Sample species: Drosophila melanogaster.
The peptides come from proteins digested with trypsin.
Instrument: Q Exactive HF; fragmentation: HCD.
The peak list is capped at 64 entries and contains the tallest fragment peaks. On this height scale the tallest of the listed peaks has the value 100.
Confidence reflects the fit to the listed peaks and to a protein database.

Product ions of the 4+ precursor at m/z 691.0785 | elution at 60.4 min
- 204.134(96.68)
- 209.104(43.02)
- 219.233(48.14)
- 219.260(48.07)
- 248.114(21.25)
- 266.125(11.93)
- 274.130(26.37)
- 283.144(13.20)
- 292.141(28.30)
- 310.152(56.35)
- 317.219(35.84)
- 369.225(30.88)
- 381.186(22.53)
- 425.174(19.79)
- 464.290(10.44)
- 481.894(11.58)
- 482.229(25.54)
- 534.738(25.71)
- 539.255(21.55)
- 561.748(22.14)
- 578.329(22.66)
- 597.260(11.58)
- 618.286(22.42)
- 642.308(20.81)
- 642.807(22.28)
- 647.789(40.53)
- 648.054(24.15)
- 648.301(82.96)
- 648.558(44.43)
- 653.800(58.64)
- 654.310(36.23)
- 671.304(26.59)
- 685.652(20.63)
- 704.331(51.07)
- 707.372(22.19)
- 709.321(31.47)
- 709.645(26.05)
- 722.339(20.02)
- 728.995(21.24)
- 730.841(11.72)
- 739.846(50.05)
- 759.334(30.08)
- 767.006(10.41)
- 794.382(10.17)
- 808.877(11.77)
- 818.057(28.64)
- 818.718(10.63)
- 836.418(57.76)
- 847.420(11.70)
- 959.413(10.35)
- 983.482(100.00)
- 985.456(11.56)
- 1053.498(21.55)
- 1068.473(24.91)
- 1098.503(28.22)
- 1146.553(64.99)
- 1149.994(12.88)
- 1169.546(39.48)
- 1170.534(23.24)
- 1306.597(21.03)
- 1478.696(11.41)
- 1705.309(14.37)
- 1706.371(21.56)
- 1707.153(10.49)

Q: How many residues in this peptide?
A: Its length is 24 residues.

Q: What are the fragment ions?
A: 204.134 y2 | 317.219 y3 | 464.290 y4 | 578.329 y5 | 707.372 y6 | 836.418 y7 | 983.482 y8 | 1146.553 y9 | 642.308 y10(2+) | 847.420 y14(2+) | 722.339 y18(3+) | 794.382 y20(3+) | 818.057 y21(3+) | 648.054 y22(4+) | 310.152 b3 | 381.186 b4 | 482.229 b5 | 597.260 b6 | 1068.473 b10 | 534.738 b10(2+) | 647.789 b12(2+) | 704.331 b13(2+) | 1478.696 b14 | 739.846 b14(2+) | 539.255 b15(3+) | 685.652 b18(3+) | 292.141 b3-H2O | 730.841 b14-H2O(2+) | 209.104 internal-HA | 642.807 y10(2+)+i

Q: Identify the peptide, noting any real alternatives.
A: ATHATDAERDPELAHYFEENFLGK - 0.99